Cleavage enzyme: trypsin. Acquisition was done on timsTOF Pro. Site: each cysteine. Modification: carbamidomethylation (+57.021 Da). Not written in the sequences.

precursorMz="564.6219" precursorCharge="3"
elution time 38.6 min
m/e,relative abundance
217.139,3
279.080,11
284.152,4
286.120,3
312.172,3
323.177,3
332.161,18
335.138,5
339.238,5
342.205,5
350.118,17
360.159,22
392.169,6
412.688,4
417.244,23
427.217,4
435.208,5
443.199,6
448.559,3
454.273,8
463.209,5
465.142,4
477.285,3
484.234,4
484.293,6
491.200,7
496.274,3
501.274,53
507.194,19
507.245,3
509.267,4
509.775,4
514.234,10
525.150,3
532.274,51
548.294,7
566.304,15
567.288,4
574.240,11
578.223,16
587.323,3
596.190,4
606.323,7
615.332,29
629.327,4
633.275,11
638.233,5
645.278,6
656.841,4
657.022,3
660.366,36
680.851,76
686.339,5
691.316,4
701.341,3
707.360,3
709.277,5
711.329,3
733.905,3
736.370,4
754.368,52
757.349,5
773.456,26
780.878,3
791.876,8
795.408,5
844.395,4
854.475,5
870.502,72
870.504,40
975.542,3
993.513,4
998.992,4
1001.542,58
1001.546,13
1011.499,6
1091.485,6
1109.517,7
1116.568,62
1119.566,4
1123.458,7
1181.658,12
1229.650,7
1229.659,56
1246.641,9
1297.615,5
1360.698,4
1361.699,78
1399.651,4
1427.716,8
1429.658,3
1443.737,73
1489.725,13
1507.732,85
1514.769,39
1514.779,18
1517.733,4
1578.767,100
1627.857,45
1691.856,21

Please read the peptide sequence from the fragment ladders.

The precursor sits at m/z 564.6219 with charge 3+, so the neutral mass is 1690.844 Da.

With water plus a proton (19.018) as the starting point, the y ladder from the C-terminus reads:
y? 417.244: +398.226 = a gap (residues unknown)
y? 532.274: +115.030 = D
y? 660.366: +128.092 = K
y? 773.456: +113.090 = L/I
y? 870.504: +97.048 = P
y? 1001.546: +131.042 = M
y? 1116.568: +115.022 = D
y? 1229.659: +113.091 = L/I
y? 1360.698: +131.039 = M
y? 1507.732: +147.034 = M(+15.99)
y? 1578.767: +71.035 = A
Spacing between the final y ion and MH+: 113.08 = L/I

b ions, from the N-terminus, starting at a proton (1.007):
b? 332.161: +331.154 = a gap (residues unknown)
b? 463.209: +131.048 = M
b? 691.316: +228.107 = a gap that could be D + L/I, or E + V, or M + P
b? 1517.733: +826.417 = a gap (residues unknown)
How far from the last b ion to MH+ minus water? 156.11 = R

Given the precursor mass, the b ion at 1517.733 and the y ion at 417.244 break bonds that are 242.12 apart: a gap that could be E + L/I, or K + N, or N + Q

Partial sequence: LAM(+15.99)MLDMPLKD[242.12]R. L = Leu or Ile.

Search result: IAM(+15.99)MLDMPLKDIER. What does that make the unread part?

242.12: IE, 242.127 by calculation
Its calculated mass is 1690.846 Da, and the precursor gives 1690.844.

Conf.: firm
Annotation: {"332.161": "b3", "339.238": "int(PLK)", "350.118": "int(AM(+15.99)M)", "360.159": "int(MLD)", "392.169": "int(M(+15.99)ML)", "417.244": "y3", "435.208": "a4", "463.209": "b4", "491.200": "int(MLDM)", "501.274": "y8^2", "507.194": "int(M(+15.99)MLD)", "532.274": "y4", "606.323": "y10-18^2", "615.332": "y10^2", "660.366": "y5", "680.851": "y11^2", "686.339": "b12-17^2", "691.316": "b6", "754.368": "y12^2", "773.456": "y6", "780.878": "y13-18^2", "870.504": "y7", "1001.546": "y8", "1116.568": "y9", "1229.659": "y10", "1360.698": "y11", "1443.737": "y12-64", "1489.725": "y12-18", "1507.732": "y12", "1514.769": "y13-64", "1517.733": "b13", "1578.767": "y13", "1691.856": "p"}